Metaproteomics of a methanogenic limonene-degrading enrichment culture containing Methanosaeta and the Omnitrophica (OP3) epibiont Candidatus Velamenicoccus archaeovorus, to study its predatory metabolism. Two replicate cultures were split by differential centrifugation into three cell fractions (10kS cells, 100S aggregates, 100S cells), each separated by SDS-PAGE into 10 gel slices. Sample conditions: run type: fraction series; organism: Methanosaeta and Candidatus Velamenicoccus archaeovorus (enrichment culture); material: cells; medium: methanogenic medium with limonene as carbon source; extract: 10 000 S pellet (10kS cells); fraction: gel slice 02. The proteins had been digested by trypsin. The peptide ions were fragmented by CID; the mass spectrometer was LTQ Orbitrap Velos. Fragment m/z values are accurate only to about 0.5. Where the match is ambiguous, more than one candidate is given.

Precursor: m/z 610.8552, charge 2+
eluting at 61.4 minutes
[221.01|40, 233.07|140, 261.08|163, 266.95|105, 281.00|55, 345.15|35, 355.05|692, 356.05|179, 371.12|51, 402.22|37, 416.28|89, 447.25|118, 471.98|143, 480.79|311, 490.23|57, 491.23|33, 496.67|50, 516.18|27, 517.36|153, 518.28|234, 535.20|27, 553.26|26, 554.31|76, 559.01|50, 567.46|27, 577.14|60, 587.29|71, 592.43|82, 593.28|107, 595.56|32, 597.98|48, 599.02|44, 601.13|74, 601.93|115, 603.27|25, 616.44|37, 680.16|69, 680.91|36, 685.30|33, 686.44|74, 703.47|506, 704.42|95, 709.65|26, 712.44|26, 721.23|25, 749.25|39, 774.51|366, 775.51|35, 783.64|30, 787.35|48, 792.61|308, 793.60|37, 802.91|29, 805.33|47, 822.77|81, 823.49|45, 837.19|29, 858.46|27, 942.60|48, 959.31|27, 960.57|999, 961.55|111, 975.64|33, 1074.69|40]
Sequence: LFWASVTAVVK (prob. 0.99)
Calculated monoisotopic mass: 1219.6965 Da
Share of listed intensity explained: 59%
Measured neutral mass: 1219.696 Da
Peak identities: y3 at 345.15; y4 at 416.28; y5 at 517.36; y6 at 616.44; y7 at 703.47; y8 at 774.51; y9 at 960.57; y9^2 at 480.79; y10^2 at 554.31; b2 at 261.08; b3 at 447.25; b4 at 518.28; b6 at 704.42; b9 at 975.64; b10 at 1074.69; y9-18 at 942.60; y9-18^2 at 471.98; b5-18 at 587.29; b7-18 at 787.35; b8-18 at 858.46; a2 at 233.07; a4 at 490.23; precursor-18^2 at 601.93; y8 isotope at 775.51; y9 isotope at 961.55